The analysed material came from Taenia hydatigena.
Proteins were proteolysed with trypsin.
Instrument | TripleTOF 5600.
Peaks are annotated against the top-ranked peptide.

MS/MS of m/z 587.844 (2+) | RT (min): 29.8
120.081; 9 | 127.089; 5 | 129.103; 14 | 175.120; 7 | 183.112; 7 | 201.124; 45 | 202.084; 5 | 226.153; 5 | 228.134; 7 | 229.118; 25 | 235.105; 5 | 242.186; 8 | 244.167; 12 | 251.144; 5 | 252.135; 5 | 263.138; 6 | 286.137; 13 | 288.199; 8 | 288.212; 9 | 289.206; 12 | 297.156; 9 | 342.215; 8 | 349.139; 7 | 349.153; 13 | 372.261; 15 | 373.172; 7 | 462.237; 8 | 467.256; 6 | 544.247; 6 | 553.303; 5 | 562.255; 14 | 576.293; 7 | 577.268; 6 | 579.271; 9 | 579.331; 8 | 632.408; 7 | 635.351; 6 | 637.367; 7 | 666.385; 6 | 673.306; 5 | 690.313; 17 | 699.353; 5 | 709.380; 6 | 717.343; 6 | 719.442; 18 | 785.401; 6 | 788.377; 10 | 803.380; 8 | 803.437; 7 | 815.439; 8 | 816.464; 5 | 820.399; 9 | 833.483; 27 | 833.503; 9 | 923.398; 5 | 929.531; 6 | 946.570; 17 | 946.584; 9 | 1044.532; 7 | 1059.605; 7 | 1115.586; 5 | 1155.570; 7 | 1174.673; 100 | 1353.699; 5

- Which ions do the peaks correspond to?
  120.08: F immonium
129.10: y1-H2O
201.12: a2
226.15: y2-H2O
229.12: b2
244.17: y2
372.26: y3
462.24: internal LNSF
579.33: precursor-NH3++
632.41: y5
673.31: b6-NH3
719.44: y6
803.44: b7
816.46: y7-NH3
833.48: y7
929.53: y8-NH3
946.57: y8
1174.67: precursor

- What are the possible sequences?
  DLLNSFLKPK 0.99

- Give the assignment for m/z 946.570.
  The ion observed at m/z 946.570 is y8. It represents the last 8 residues (LNSFLKPK), charge 1+.